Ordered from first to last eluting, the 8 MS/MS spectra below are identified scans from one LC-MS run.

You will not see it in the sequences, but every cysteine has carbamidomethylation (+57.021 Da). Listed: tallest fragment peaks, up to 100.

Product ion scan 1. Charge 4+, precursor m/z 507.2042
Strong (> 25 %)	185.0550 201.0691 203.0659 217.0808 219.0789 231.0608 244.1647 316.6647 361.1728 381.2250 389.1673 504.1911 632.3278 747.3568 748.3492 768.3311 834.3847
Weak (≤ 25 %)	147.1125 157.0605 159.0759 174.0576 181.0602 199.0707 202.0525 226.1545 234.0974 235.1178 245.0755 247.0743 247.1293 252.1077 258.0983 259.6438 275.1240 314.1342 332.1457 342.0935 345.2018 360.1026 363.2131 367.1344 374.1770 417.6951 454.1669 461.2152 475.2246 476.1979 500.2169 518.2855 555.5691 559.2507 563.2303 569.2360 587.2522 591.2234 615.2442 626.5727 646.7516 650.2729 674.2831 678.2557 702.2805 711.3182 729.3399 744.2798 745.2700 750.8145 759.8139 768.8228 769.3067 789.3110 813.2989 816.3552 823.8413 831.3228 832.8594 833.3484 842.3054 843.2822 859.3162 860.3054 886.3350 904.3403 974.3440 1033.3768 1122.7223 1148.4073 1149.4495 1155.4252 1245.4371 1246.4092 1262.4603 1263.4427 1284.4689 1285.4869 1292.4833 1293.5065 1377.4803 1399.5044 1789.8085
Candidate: MDDEDDRNNSSDGGHHPK
ID confidence: firm, 99%
Alternatives: n/a
PTMs: none
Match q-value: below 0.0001
Neutral mass: 2024.788 Da
Fragment annotation: [(147.1125, "y1"), (219.0789, "a2"), (226.1545, "y2-H2O"), (244.1647, "y2"), (247.0743, "b2"), (252.1077, "int(GGH)"), (259.6438, "y4 2+"), (316.6647, "y6 2+"), (332.1457, "int(GHH)"), (342.0935, "int(DDE-H2O)"), (360.1026, "int(DDE)"), (363.2131, "y3-H2O"), (367.1344, "int(DGGH)"), (374.1770, "y7 2+"), (381.2250, "y3"), (389.1673, "int(GGHH)"), (417.6951, "y8 2+"), (461.2152, "y9 2+"), (500.2169, "int(DRNN)"), (518.2855, "y4"), (555.5691, "y15 3+"), (632.3278, "y6"), (729.3399, "y7-H2O"), (747.3568, "y7"), (759.8139, "y14-NH3 2+"), (768.3311, "y14 2+"), (823.8413, "y15-H2O 2+"), (832.8594, "y15 2+"), (834.3847, "y8")]

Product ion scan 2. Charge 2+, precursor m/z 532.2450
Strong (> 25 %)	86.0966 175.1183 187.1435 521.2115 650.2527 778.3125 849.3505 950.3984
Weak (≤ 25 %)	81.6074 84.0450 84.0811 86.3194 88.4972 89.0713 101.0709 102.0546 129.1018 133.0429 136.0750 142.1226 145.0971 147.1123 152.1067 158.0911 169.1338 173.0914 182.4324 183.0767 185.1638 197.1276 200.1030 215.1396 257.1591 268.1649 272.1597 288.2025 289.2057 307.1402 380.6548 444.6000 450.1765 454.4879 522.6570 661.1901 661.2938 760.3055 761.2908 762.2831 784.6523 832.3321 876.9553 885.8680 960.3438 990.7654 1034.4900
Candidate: ITAQEACDR
ID confidence: firm, 99%
Alternatives: n/a
PTMs: only the fixed ones
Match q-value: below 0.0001
Neutral mass: 1062.475 Da
Fragment annotation: [(84.0450, "immonium E-H2O"), (86.0966, "immonium L/I"), (101.0709, "immonium Q"), (102.0546, "immonium E"), (133.0429, "immonium C(cam)"), (145.0971, "int(TA-CO)"), (158.0911, "y1-NH3"), (173.0914, "int(TA)"), (175.1183, "y1"), (187.1435, "a2"), (197.1276, "b2-H2O"), (200.1030, "int(AQ)"), (215.1396, "b2"), (268.1649, "b3-H2O"), (380.6548, "y6-H2O 2+"), (450.1765, "y3"), (521.2115, "y4"), (650.2527, "y5"), (760.3055, "y6-H2O"), (761.2908, "y6-NH3"), (778.3125, "y6"), (832.3321, "y7-NH3"), (849.3505, "y7"), (950.3984, "y8")]

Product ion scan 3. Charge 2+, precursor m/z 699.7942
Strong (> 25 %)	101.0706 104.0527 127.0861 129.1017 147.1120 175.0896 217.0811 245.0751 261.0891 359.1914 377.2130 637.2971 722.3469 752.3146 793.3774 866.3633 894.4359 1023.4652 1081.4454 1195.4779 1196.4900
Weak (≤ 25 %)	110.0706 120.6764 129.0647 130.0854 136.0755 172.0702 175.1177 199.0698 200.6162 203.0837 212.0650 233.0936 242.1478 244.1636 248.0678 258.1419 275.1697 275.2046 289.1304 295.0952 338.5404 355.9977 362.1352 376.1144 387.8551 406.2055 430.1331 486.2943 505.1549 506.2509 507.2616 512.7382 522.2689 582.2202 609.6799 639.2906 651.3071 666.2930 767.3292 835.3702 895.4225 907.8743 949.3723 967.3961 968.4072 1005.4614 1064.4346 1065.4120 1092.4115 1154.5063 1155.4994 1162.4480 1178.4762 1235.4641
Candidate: DEMETAAESCKK
ID confidence: firm, 99%
Alternatives: n/a
PTMs: only the fixed ones
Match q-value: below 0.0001
Neutral mass: 1397.574 Da
Fragment annotation: [(104.0527, "immonium M"), (129.1017, "y1-H2O"), (130.0854, "y1-NH3"), (147.1120, "y1"), (217.0811, "a2"), (245.0751, "b2"), (275.2046, "y2"), (362.1352, "int(MET)"), (376.1144, "b3"), (505.1549, "b4"), (522.2689, "y4"), (651.3071, "y5"), (722.3469, "y6"), (793.3774, "y7"), (894.4359, "y8"), (1005.4614, "y9-H2O"), (1023.4652, "y9"), (1154.5063, "y10"), (1235.4641, "b11-NH3")]

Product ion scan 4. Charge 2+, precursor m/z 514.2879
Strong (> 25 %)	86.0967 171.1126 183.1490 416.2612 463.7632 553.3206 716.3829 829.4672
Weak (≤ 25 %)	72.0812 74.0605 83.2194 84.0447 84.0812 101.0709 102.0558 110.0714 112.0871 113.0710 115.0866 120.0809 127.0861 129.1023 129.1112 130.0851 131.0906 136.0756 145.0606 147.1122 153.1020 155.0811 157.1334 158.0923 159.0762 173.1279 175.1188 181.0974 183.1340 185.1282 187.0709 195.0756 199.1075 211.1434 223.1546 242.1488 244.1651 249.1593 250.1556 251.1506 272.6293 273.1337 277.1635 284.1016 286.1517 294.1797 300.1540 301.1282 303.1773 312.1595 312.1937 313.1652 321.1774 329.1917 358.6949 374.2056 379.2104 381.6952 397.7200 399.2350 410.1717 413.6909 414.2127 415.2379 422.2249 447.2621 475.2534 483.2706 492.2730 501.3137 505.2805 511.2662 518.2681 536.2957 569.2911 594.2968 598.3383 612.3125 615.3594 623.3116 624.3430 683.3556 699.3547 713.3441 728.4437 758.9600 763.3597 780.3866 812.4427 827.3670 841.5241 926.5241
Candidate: TPLYHIQR
ID confidence: firm, 99%
Alternatives: n/a
PTMs: none
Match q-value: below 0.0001
Neutral mass: 1026.561 Da
Fragment annotation: [(74.0605, "a1"), (84.0447, "immonium Q-NH3"), (86.0967, "immonium L/I"), (101.0709, "immonium Q"), (110.0714, "immonium H"), (112.0871, "immonium R-NH3"), (136.0756, "immonium Y"), (158.0923, "y1-NH3"), (171.1126, "a2"), (175.1188, "y1"), (181.0974, "b2-H2O"), (183.1490, "int(PL-CO)"), (199.1075, "b2"), (211.1434, "int(PL)"), (223.1546, "int(HI-CO)"), (242.1488, "int(IQ)"), (251.1506, "int(HI)"), (273.1337, "int(YH-CO)"), (277.1635, "y4 2+"), (286.1517, "y2-NH3"), (294.1797, "b3-H2O"), (301.1282, "int(YH)"), (303.1773, "y2"), (312.1937, "b3"), (358.6949, "y5 2+"), (374.2056, "int(PLY)"), (379.2104, "int(HIQ)"), (399.2350, "y3-NH3"), (414.2127, "int(LYH)"), (415.2379, "y6 2+"), (416.2612, "y3"), (447.2621, "a4"), (463.7632, "y7 2+"), (475.2534, "b4"), (505.2805, "precursor-H2O 2+"), (511.2662, "int(PLYH)"), (536.2957, "y4-NH3"), (553.3206, "y4"), (594.2968, "b5-H2O"), (612.3125, "b5"), (699.3547, "y5-NH3"), (716.3829, "y5"), (812.4427, "y6-NH3"), (829.4672, "y6"), (926.5241, "y7")]

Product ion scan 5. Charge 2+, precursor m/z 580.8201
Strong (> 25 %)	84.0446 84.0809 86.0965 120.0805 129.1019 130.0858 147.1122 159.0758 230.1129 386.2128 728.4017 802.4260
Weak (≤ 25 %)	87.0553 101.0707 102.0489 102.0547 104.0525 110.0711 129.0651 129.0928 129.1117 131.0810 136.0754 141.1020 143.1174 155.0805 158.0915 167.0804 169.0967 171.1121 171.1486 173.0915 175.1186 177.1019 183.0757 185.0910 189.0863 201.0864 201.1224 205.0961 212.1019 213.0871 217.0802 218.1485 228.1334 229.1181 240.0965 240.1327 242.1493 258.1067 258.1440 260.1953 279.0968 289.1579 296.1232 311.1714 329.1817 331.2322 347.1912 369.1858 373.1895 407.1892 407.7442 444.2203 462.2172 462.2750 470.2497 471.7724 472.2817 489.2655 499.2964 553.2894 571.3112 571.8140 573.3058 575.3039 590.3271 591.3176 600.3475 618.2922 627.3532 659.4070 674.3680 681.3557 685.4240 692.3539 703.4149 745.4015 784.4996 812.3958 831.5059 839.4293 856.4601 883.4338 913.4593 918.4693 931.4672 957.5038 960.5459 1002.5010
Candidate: EAEKLQMALK
ID confidence: firm, 99%
Alternatives: n/a
PTMs: none
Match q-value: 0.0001
Neutral mass: 1159.626 Da
Fragment annotation: [(84.0446, "immonium E-H2O"), (84.0809, "immonium K-NH3"), (86.0965, "immonium L/I"), (101.0707, "immonium Q"), (102.0547, "a1"), (104.0525, "immonium M"), (129.1019, "y1-H2O"), (130.0858, "y1-NH3"), (147.1122, "y1"), (173.0915, "a2"), (183.0757, "b2-H2O"), (201.0864, "b2"), (260.1953, "y2"), (311.1714, "int(AEK-H2O)"), (329.1817, "int(AEK)"), (331.2322, "y3"), (373.1895, "int(LQM)"), (407.1892, "b7-NH3 2+"), (407.7442, "y7-NH3 2+"), (462.2750, "y4"), (471.7724, "y8-H2O 2+"), (553.2894, "b5-H2O"), (571.3112, "b5"), (571.8140, "precursor-H2O 2+"), (573.3058, "y5-NH3"), (590.3271, "y5"), (681.3557, "b6-H2O"), (703.4149, "y6"), (812.3958, "b7-H2O"), (831.5059, "y7"), (883.4338, "b8-H2O"), (960.5459, "y8")]
Another precursor seems to contribute: TGAEGAVLDEAK, 2+, precursor 580.79. Ions: b2 159.0758, y2 218.1485, b3 230.1129, y3 347.1912, y4 462.2172, y5 575.3039, y6 674.3680, y7 745.4015, y8 802.4260, y9 931.4672, y10 1002.5010

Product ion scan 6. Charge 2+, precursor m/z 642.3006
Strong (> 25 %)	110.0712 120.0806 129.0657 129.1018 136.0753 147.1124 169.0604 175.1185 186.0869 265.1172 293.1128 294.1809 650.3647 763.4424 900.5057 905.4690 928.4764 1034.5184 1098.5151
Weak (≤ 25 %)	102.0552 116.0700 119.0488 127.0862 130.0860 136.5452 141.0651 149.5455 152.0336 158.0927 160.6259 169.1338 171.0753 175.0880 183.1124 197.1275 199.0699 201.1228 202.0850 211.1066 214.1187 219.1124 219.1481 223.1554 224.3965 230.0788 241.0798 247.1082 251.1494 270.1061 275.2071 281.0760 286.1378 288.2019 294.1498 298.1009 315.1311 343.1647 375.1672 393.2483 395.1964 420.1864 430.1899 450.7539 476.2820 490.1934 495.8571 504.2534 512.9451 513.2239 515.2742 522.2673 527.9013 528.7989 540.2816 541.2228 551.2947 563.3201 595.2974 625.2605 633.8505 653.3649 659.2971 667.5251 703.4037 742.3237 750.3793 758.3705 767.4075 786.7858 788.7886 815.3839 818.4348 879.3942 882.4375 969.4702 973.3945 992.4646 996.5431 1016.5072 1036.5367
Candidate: GQESDNLM(ox)VFK
ID confidence: firm, 99%
Alternatives: n/a
PTMs: oxidation on M8
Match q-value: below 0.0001
Protein's organism: Mytilus edulis
Neutral mass: 1282.587 Da
Fragment annotation: [(102.0552, "immonium E"), (120.0806, "immonium F"), (129.1018, "y1-H2O"), (130.0860, "y1-NH3"), (147.1124, "y1"), (158.0927, "a2"), (169.0604, "b2-NH3"), (186.0869, "b2"), (294.1809, "y2"), (298.1009, "b3-NH3"), (315.1311, "b3"), (375.1672, "int(NLM(ox))"), (393.2483, "y3"), (430.1899, "int(SDNL)"), (476.2820, "y4-CH4SO"), (490.1934, "int(DNLM(ox))"), (540.2816, "y4"), (653.3649, "y5"), (750.3793, "y6-NH3"), (767.4075, "y6"), (818.4348, "y7-CH4SO"), (882.4375, "y7"), (905.4690, "y8-CH4SO"), (969.4702, "y8"), (973.3945, "b9-NH3"), (1034.5184, "y9-CH4SO"), (1098.5151, "y9")]

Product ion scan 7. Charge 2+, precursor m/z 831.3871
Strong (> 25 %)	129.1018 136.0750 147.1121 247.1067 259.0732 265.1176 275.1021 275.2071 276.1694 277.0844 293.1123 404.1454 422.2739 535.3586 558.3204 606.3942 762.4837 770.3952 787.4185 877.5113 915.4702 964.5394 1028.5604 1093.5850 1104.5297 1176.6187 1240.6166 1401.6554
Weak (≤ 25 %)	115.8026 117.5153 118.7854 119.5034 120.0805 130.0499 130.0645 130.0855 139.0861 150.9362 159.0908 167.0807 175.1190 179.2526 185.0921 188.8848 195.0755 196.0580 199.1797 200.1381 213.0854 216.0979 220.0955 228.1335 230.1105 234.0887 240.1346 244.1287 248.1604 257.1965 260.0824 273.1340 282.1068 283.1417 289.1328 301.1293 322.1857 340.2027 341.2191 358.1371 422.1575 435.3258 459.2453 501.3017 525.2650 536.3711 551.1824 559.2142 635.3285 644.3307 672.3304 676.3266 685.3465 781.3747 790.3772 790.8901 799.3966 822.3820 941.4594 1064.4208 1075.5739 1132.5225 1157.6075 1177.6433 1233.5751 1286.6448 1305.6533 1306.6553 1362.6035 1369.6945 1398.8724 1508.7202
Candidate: EYEM(ox)ESDGVALFKK
ID confidence: firm, 99%
Alternatives: n/a
PTMs: oxidation on M4
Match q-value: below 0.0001
Protein's organism: Mytilus edulis
Neutral mass: 1660.760 Da
Fragment annotation: [(120.0805, "immonium F"), (129.1018, "y1-H2O"), (130.0855, "y1-NH3"), (136.0750, "immonium Y"), (147.1121, "y1"), (228.1335, "int(GVA)"), (257.1965, "y2-H2O"), (259.0732, "int(EM(ox)-H2O)"), (265.1176, "a2"), (275.1021, "b2-H2O"), (275.2071, "y2"), (276.1694, "int(FK)"), (277.0844, "int(EM(ox))"), (293.1123, "b2"), (341.2191, "int(GVAL)"), (404.1454, "b3-H2O"), (422.1575, "b3"), (422.2739, "y3"), (535.3586, "y4"), (551.1824, "b4-H2O"), (606.3942, "y5"), (676.3266, "y12-H2O 2+"), (762.4837, "y7"), (822.3820, "precursor-H2O 2+"), (877.5113, "y8"), (964.5394, "y9"), (1075.5739, "y10-H2O"), (1093.5850, "y10"), (1176.6187, "y11-CH4SO"), (1240.6166, "y11")]
Another precursor seems to contribute: NWEEYGNPDGPGVTK, 2+, precursor 831.87. Ions: y2 248.1604, b2 301.1293, y5 501.3017, y6 558.3204, b4 559.2142, y10 941.4594, y11 1104.5297, y12 1233.5751, y13 1362.6035

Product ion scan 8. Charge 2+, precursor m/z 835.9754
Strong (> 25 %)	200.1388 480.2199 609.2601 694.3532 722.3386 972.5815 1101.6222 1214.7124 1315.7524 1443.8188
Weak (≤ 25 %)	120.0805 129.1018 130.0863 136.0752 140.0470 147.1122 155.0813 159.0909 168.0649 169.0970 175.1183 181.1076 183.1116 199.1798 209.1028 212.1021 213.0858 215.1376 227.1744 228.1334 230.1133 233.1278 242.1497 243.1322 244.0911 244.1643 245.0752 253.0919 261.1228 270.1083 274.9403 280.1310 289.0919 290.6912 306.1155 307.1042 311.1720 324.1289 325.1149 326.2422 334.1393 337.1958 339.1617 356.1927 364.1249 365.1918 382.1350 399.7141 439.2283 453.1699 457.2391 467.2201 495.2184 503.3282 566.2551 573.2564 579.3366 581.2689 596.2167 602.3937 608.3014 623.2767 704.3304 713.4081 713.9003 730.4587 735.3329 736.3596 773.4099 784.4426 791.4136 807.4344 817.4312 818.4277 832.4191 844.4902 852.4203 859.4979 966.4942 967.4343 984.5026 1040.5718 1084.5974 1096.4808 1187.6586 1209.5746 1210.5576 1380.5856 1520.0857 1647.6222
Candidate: NLQTLELEQVVTRK
ID confidence: firm, 99%
Alternatives: n/a
PTMs: none
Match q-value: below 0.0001
Protein's organism: Mytilus edulis
Neutral mass: 1669.936 Da
Fragment annotation: [(129.1018, "y1-H2O"), (130.0863, "y1-NH3"), (147.1122, "y1"), (200.1388, "a2"), (228.1334, "b2"), (339.1617, "b3-NH3"), (356.1927, "b3"), (439.2283, "b4-H2O"), (457.2391, "b4"), (503.3282, "y4"), (602.3937, "y5"), (713.4081, "y12-H2O 2+"), (713.9003, "y12-NH3 2+"), (730.4587, "y6"), (859.4979, "y7"), (972.5815, "y8"), (1084.5974, "y9-NH3"), (1101.6222, "y9"), (1214.7124, "y10"), (1315.7524, "y11"), (1443.8188, "y12")]

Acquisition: Sample origin: Mytilus edulis. Proteolysis: trypsin. Spectra from Q Exactive.